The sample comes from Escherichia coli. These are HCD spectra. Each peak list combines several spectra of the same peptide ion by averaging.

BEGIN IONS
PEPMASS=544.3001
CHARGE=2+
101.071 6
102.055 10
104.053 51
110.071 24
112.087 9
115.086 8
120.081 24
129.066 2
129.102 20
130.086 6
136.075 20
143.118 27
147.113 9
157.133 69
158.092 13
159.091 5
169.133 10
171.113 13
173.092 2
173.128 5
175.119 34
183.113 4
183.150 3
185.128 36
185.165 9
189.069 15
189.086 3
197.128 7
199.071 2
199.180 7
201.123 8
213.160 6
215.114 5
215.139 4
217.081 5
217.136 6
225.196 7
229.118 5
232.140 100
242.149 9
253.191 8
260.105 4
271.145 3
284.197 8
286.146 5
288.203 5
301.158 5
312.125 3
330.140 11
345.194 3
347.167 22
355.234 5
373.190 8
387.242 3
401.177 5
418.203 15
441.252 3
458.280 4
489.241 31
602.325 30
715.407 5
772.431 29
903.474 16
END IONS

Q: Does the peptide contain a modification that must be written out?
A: Yes, the following: deamidation on N9.

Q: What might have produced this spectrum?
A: ALMGLLAAN[Deamidated]GR
Chance of being right: 99%
Runners-up: none

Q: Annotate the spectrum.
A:
| m/z | ion |
|---|---|
| 104.053 | immonium M |
| 112.087 | immonium R-NH3 |
| 143.118 | int. GL-CO |
| 157.133 | a2 |
| 158.092 | y1-NH3 |
| 171.113 | int. GL |
| 175.119 | y1 |
| 185.128 | b2 |
| 189.069 | int. MG |
| 215.114 | y2-NH3 |
| 232.140 | y2 |
| 284.197 | int. GLL |
| 330.140 | y3-NH3 |
| 345.194 | a4 |
| 347.167 | y3 |
| 355.234 | int. GLLA |
| 373.190 | b4 |
| 401.177 | y4-NH3 |
| 418.203 | y4 |
| 489.241 | y5 |
| 602.325 | y6 |
| 715.407 | y7 |
| 772.431 | y8 |
| 903.474 | y9 |